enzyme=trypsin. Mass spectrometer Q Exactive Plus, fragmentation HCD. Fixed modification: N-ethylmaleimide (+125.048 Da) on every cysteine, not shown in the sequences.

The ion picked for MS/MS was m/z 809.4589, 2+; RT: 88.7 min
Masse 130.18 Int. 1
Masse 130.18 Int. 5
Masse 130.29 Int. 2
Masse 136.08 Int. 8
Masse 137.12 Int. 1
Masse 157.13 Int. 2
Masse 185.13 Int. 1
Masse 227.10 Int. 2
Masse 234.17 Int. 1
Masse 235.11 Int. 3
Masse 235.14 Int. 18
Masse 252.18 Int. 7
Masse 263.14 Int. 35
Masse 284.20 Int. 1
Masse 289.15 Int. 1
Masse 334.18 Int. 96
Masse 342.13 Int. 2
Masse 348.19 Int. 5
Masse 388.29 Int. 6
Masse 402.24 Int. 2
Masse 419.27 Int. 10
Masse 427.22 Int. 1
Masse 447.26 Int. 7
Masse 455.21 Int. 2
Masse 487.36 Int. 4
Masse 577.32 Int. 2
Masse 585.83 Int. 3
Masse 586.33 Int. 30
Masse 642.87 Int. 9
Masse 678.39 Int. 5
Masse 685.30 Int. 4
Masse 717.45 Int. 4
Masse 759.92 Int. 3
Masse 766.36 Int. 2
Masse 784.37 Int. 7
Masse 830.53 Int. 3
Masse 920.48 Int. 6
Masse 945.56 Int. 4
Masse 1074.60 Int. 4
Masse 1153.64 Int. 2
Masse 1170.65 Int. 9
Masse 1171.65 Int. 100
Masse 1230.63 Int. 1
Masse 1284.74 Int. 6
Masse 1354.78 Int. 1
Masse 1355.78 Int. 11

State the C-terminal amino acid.
Lysine, i.e. K.

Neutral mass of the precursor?
1616.903 Da, which is the difference m/z − 1.00728 multiplied by 2.

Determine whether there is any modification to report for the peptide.
Yes, specifically a heavy SILAC label on K12 and a heavy SILAC label on K14.

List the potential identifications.
#1 VYALPEDITEVK[Label:13C(6)15N(2)]PK[Label:13C(6)15N(2)] | secure

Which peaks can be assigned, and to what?
136.08,immonium Y
137.12,y1-H2O
157.13,AL-CO internal
185.13,AL internal
227.10,PE internal
234.17,y2-H2O
235.11,YA internal
235.14,a2
252.18,y2
263.14,b2
334.18,b3
342.13,PED internal
348.19,YAL internal
388.29,y3
419.27,a4
447.26,b4
455.21,LPED internal
487.36,y4
577.32,y10-H2O^2
586.33,y10^2
642.87,y11^2
678.39,y12^2
685.30,PEDITE internal
717.45,y6
759.92,y13^2
830.53,y7
945.56,y8
1074.60,y9
1153.64,y10-H2O
1171.65,y10
1230.63,b11
1284.74,y11
1355.78,y12